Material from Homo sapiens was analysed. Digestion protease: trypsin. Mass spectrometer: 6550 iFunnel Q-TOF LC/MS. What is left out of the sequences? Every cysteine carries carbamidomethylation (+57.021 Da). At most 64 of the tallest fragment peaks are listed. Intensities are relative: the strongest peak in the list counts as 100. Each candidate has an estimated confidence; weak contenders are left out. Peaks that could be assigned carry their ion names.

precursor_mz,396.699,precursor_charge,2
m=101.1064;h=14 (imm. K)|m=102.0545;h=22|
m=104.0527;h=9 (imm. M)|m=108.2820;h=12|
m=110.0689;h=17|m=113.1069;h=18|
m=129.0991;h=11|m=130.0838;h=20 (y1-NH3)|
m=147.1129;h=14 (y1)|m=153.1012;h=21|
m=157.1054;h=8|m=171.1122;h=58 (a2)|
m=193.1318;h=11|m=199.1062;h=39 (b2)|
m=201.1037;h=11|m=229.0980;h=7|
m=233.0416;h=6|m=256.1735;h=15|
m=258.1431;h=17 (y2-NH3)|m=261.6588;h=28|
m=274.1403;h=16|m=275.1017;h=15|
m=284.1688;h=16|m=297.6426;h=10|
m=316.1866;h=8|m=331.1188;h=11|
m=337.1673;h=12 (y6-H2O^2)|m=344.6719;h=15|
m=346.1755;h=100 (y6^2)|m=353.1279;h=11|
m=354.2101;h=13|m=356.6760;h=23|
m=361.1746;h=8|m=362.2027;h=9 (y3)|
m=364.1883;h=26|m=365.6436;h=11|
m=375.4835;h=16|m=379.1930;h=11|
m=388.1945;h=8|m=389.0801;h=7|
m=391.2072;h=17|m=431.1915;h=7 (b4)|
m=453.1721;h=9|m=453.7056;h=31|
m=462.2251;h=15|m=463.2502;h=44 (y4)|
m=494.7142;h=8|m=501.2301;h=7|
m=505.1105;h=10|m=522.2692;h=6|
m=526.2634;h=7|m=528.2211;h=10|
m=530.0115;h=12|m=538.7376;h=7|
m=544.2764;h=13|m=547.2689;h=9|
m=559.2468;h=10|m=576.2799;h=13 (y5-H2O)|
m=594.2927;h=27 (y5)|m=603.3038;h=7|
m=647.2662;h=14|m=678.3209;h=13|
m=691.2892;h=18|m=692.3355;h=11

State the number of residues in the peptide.
Its length is 7 residues.

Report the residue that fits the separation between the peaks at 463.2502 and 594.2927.
The residue mass of methionine (M) is 131.0405, which matches the gap of 131.0425.

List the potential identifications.
TPMTSQK (confidence 99%)

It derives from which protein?
Hydroxyacyl-coenzyme A dehydrogenase, mitochondrial (HADH, Q16836), residues 186 to 192.

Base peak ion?
m/z 346.1755 is assigned as y6^2, that is, the last 6 residues (PMTSQK), charge 2+.